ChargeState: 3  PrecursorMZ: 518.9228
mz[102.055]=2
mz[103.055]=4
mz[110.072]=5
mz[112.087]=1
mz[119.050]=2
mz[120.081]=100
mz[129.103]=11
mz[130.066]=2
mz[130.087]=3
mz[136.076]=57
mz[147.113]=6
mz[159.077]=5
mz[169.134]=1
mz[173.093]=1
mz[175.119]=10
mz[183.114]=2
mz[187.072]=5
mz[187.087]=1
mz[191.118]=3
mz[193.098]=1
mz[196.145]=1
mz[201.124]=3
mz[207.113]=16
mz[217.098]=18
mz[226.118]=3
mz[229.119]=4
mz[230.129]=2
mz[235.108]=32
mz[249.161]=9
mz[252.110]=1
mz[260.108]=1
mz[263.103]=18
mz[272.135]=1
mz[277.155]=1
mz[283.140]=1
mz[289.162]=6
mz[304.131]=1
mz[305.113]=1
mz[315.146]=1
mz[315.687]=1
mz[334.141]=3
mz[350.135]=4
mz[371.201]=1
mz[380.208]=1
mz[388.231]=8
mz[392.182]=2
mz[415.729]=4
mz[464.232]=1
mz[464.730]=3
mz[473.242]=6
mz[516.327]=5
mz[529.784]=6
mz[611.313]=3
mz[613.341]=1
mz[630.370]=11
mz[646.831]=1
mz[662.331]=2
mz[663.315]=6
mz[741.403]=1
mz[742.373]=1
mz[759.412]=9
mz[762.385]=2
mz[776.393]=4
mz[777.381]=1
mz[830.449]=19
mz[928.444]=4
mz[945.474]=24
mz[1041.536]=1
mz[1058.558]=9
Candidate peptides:
- FDAYLDAENKVNR (99%)
Chemical formula: C68H103N19O23
Theoretical neutral mass: 1553.7474 Da
Precursor mass error: -0.5 ppm
Matched intensity: 78%
Backbone bonds with an ion: 11 of 12
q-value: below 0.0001
Organism: Neurospora crassa
Measured neutral mass: 1553.747 Da
Stretches of unproven order: F1-D2
Annotation: imm E (102.055), imm R-NH3 (112.087), imm F (120.081), imm Y (136.076), DA-CO internal (159.077), y1 (175.119), DA internal (187.072), LD-CO internal (201.124), LD internal (229.119), a2 (235.108), YL-CO internal (249.161), b2 (263.103), y2-NH3 (272.135), YL internal (277.155), y2 (289.162), y5²⁺ (315.687), b3 (334.141), DAY internal (350.135), y3-NH3 (371.201), y6²⁺ (380.208), y3 (388.231), YLD internal (392.182), y7²⁺ (415.729), y8-H2O²⁺ (464.232), y8-NH3²⁺ (464.730), y8²⁺ (473.242), y4 (516.327), y9²⁺ (529.784), y10²⁺ (611.313), y5-NH3 (613.341), y5 (630.370), y11²⁺ (646.831), y6-H2O (741.403), y6 (759.412), y7 (830.449), y8-NH3 (928.444), y8 (945.474), y9-NH3 (1041.536), y9 (1058.558)

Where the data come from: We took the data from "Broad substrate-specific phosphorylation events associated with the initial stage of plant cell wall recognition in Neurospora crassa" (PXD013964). Organism(s): Neurospora crassa. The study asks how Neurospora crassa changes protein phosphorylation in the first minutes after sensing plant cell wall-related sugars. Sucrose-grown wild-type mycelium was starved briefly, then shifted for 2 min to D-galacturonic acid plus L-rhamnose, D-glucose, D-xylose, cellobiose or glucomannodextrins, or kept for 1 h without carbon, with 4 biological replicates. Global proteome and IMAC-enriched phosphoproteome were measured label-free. Recorded for this sample: strain: FGSC 2489; genotype: wild type; medium: Vogel's salts, pre-grown on 2% sucrose; treatment: D-galacturonic acid + L-rhamnose; dose: 1 mM each; time: 2 minute. Proteolytic enzyme: trypsin. What were the spectra measured on? Q Exactive.